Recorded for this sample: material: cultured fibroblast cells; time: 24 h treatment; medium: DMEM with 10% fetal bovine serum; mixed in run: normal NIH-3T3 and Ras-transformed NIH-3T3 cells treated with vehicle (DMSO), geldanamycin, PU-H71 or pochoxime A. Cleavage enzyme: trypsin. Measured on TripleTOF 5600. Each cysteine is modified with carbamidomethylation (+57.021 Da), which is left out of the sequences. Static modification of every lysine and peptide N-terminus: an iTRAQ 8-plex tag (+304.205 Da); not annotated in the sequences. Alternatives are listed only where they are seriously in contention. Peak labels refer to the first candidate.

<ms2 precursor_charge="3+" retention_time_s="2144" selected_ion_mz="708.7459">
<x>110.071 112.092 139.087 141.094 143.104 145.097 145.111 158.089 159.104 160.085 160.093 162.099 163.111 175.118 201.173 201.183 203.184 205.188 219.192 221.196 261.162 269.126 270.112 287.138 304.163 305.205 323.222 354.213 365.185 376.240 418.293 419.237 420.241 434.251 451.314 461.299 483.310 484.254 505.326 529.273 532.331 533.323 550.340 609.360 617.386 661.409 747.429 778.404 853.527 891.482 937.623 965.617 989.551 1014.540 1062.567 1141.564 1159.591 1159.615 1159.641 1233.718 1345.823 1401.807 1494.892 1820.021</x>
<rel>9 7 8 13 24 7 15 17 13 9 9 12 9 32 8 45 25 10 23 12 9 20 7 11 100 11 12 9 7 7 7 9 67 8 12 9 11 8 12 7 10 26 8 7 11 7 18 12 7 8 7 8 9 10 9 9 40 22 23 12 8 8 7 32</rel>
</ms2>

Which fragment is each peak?
175.118 y1
304.163 y2
778.404 y6
891.482 y7
1062.567 y9
1159.615 y10
420.241 b1
533.323 b2
965.617 b3
483.310 b3²⁺
1233.718 b6
617.386 b6²⁺
853.527 b10²⁺
287.138 y2-NH3
505.326 a2
937.623 a3
269.126 internal-PGN
529.273 internal-PGNIF

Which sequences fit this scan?
1. DLKPGNIFLVDER	0.99

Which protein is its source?
Interferon-induced, double-stranded RNA-activated protein kinase (Eif2ak2, Q03963), residues 376 to 388.

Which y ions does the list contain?
y1, y2, y6, y7, y9 and y10.

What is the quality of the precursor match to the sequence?
The m/z calculates to 708.7473, so the error is -1.9 ppm.